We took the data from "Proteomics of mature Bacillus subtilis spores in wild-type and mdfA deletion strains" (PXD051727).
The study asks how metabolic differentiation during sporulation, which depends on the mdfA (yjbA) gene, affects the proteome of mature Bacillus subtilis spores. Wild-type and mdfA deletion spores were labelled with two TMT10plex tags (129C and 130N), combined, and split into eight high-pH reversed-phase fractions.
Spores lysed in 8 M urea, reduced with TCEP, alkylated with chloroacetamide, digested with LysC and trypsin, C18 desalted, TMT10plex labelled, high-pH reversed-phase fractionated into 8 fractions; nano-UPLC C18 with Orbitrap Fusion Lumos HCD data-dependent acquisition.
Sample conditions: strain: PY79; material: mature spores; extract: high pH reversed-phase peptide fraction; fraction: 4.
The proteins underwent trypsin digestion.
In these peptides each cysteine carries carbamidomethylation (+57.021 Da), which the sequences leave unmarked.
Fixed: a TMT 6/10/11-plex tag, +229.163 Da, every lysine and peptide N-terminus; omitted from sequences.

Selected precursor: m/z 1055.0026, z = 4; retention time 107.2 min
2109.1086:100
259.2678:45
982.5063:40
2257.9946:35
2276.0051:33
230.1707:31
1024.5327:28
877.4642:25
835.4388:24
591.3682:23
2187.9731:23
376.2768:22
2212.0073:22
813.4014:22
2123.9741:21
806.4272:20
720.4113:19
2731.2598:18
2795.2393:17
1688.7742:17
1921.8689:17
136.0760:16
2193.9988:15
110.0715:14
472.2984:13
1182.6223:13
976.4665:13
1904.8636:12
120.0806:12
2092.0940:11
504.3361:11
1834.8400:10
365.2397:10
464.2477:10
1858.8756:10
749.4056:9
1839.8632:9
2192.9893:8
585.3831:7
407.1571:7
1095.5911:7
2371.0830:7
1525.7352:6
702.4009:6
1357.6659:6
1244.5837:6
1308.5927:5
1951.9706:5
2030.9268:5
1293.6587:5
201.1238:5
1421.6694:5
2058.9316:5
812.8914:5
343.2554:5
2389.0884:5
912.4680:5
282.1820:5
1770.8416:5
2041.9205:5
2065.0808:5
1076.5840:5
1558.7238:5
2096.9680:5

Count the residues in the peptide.
It contains 31 residues.

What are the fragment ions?
110.0715: imm H
120.0806: imm F
136.0760: imm Y
230.1707: intact tag
365.2397: a1
376.2768: y1
407.1571: internal YQD
504.3361: y2
591.3682: y3
702.4009: y4-H2O
720.4113: y4
749.4056: b5-CH4SO
813.4014: b5
835.4388: y5
912.4680: b6-CH4SO
976.4665: b6
982.5063: y6
1095.5911: y7
1182.6223: y8
1244.5837: b9-CH4SO
1293.6587: y9-NH3
1308.5927: b9
1357.6659: b10-CH4SO
1421.6694: b10
1558.7238: b11
1770.8416: b13-CH4SO
1834.8400: b13
1921.8689: b14
2030.9268: a15
2058.9316: b15
2123.9741: b16-CH4SO
2187.9731: b16

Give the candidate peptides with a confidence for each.
YM[+15.9949]TTAYCTALHEFSHESLYQDIQSIFDESQK, 0.99

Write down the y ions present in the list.
y1, y2, y3, y4, y5, y6, y7 and y8.

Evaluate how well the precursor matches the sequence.
Calculation gives m/z 1055.0026, hence an error of 0.0 ppm.

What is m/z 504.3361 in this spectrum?
At m/z 504.3361: y2, corresponding to the last 2 residues (QK), charge 1+.

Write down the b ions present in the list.
b5, b6, b9, b10, b11, b13, b14, b15 and b16.